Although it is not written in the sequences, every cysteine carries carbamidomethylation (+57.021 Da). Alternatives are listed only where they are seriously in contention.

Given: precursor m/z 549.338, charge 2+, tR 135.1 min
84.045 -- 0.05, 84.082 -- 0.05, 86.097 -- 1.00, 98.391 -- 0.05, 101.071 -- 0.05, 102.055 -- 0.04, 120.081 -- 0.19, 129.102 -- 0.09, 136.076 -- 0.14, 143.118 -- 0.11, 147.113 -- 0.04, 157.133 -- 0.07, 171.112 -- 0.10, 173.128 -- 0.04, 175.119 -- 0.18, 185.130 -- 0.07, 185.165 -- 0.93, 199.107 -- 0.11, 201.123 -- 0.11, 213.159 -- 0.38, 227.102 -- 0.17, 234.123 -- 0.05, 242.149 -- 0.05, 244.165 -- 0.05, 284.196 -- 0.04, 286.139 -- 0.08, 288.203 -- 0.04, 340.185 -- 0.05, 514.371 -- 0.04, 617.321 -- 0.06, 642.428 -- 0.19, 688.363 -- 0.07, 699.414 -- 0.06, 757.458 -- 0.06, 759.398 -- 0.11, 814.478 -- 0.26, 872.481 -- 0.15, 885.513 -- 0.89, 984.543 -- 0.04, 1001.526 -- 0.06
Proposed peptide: VIAGDGALLLR, probability 0.99
PTMs: none; Neutral mass: 1096.661 Da
Peaks accounted for: 86.097 L/I immonium, 157.133 int IA-CO, 175.119 y1, 185.130 int IA, 185.165 a2, 213.159 b2, 242.149 int IAG, 284.196 b3, 288.203 y2, 514.371 y4, 642.428 y6, 757.458 y7, 814.478 y8, 885.513 y9

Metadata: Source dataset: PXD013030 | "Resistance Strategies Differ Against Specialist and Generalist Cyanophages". Sample conditions: organism: Synechococcus; treatment: cyanophage infection. The digestion used trypsin. Spectra were recorded on Q Exactive using HCD fragmentation.